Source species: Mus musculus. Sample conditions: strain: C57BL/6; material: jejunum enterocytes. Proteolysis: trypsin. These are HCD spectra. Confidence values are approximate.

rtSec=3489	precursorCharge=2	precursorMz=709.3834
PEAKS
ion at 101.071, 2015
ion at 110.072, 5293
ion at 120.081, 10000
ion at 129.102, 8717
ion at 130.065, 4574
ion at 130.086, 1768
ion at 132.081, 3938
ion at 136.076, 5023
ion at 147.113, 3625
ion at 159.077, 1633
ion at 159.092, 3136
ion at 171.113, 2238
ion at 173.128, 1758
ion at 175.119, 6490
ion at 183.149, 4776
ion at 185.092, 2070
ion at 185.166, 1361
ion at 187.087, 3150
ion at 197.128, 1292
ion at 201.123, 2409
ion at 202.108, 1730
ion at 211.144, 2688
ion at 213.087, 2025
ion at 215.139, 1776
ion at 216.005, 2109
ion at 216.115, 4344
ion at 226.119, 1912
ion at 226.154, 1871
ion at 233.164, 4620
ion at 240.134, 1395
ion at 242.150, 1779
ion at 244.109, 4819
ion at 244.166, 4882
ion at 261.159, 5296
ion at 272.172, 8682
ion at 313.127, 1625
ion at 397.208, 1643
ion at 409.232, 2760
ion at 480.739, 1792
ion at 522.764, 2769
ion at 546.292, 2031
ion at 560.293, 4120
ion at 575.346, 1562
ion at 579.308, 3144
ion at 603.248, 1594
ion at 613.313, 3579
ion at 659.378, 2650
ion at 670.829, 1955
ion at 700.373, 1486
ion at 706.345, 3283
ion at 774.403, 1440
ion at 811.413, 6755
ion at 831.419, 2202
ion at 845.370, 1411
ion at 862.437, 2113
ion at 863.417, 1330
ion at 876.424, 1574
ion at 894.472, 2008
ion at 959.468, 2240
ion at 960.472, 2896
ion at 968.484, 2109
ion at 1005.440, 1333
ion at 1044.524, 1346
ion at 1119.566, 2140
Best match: FLIGPEGEPFRR - 90%
PTMs: none | Chemical formula: C66H100N18O17 | Calculated monoisotopic mass: 1416.7514 Da | Explained intensity: 20% | Protein match: Glutathione peroxidase 2 (Gpx2, Q9JHC0) | Residues the ladder does not order: F1-L2, G4-E8, P9-R11
Ions assigned: 120.081: immonium F; 175.119: y1; 261.159: b2; 233.164: a2; 579.308: y10^2+; 522.764: y9^2+; 397.208: internal IGPE; 575.346: y4; 700.373: p-H2O^2+; 1044.524: y9